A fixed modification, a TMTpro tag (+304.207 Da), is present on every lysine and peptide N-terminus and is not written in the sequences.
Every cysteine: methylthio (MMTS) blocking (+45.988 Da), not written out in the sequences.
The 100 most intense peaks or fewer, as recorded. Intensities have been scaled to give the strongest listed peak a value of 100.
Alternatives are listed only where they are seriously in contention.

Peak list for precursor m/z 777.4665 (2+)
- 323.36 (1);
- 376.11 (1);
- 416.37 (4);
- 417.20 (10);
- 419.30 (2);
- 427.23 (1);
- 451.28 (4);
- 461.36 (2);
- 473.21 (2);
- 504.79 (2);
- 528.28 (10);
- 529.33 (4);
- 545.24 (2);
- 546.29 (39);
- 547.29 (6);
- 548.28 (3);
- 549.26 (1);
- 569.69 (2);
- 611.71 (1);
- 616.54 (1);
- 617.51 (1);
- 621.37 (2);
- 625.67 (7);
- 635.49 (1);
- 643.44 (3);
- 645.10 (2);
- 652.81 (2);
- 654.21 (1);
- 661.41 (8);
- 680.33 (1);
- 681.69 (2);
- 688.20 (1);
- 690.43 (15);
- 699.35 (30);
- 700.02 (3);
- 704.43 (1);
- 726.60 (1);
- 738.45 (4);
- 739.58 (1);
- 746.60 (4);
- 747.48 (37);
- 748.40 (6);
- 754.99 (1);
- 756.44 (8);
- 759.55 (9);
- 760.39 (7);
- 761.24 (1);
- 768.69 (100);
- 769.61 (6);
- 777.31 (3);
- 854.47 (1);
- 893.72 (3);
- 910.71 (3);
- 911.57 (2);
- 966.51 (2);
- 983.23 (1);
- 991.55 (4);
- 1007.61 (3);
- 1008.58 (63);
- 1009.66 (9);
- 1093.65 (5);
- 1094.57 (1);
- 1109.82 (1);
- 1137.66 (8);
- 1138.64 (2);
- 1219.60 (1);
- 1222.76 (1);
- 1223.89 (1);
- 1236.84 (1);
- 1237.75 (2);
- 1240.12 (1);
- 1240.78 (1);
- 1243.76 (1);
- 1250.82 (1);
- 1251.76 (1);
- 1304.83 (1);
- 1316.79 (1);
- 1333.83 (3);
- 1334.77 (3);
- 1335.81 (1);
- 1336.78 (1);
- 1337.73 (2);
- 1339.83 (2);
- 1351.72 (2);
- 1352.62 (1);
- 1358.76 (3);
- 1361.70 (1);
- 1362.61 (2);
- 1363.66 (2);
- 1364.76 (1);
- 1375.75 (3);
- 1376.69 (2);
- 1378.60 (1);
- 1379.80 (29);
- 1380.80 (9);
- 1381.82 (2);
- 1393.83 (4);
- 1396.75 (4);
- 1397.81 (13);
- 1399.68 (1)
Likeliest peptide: RKDEIER
Est. probability: 98%
Elemental formula: C54[13C]14H118N16[15N]4O20; Theoretical neutral mass: 1552.9182 Da; Precursor mass error: +0.1 ppm; Backbone bonds with an ion: 5 of 6; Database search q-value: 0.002; Protein: Arginine and glutamate-rich protein 1 (ARGLU1, Q9NWB6); Protein's organism: Homo sapiens
What each peak is: y3 (417.20), y4 (546.29), y5 (661.41), y6 (1093.65), b1 (461.36), b2 (893.72), b3 (1008.58), b4 (1137.66), b6 (1379.80), b6²⁺ (690.43), y4-H2O (528.28), y5-H2O (643.44), b3-NH3 (991.55), parent-H2O²⁺ (768.69), b3 M+1 (1009.66), y6 M+1 (1094.57), b4 M+1 (1138.64), b6 M+1 (1380.80)

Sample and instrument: Taxon: Homo sapiens. Experimental condition: strain: neuroblastoma cell line expressing inducible ALK-BirA*; material: cells; extract: streptavidin pull-down of biotinylated proteins. The digesting enzyme was trypsin. Mass spectrometer Orbitrap Fusion Lumos, fragmentation CID. Expect fragment mass errors of up to 0.5 m/z.